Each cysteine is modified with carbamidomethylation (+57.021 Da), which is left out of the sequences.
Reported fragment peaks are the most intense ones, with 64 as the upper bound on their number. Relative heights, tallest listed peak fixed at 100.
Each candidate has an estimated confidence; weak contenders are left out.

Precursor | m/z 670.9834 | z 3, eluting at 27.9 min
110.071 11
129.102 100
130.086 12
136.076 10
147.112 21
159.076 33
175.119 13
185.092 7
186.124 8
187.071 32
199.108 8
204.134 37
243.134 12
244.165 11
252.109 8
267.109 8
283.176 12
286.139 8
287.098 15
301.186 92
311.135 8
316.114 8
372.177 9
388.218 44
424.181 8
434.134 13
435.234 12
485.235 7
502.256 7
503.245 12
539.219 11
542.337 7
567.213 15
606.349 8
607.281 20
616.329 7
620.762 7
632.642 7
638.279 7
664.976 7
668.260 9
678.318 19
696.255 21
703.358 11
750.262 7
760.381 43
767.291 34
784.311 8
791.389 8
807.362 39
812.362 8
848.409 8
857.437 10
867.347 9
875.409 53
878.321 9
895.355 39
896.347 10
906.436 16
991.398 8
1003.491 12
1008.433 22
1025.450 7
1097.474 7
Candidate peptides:
1. DAENHEAQLKN[Deamidated]GSLDSPGK, probability 99%
Molecular formula: C82H131N25O34
Calculated monoisotopic mass: 2009.9290 Da
Error: -0.3 ppm
Share of listed intensity explained: 71%
Backbone bonds with an ion: 18 of 18
Protein: Nuclear migration protein nudC (NUDC, Q9Y266)
Location: 124-142
Species: Homo sapiens
Order not fixed by the main ion series: none
Assigned peaks:
| m/z | ion |
|---|---|
| 129.102 | y1-H2O |
| 301.186 | y3 |
| 875.409 | y9 |
| 388.218 | y4 |
| 760.381 | y8 |
| 895.355 | b8 |
| 204.134 | y2 |
| 767.291 | b7 |
| 159.076 | a2 |
| 187.071 | b2 |
| 1008.433 | b9 |
| 696.255 | b6 |
| 147.112 | y1 |
| 567.213 | b5 |
| 130.086 | y1-NH3 |
| 503.245 | y5 |
| 283.176 | y3-H2O |
| 110.071 | H immonium |
| 703.358 | y7 |
| 539.219 | a5 |
| 878.321 | b8-NH3 |
| 372.177 | y8-NH3++ |
| 668.260 | a6 |
| 812.362 | b15++ |
| 316.114 | b3 |
| 848.409 | y16++ |
| 252.109 | int(NH) |
| 267.109 | int(HE) |
| 791.389 | y15++ |
| 186.124 | y2-H2O |
| 664.976 | precursor-H2O+++ |
| 632.642 | y18+++ |
| 616.329 | y6 |
| 185.092 | int(SP) |
| 750.262 | b7-NH3 |
| 485.235 | y5-H2O |
| 502.256 | y10++ |

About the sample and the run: Sample from Homo sapiens. Experimental condition: clinical group: histologically normal; time: adult; material: B cells; extract: basic reversed-phase peptide fractionation; method: basic reversed-phase fractionation, LTQ Orbitrap Elite; fraction: 13. Protease for the digest: trypsin. Tandem mass spectra were obtained by HCD.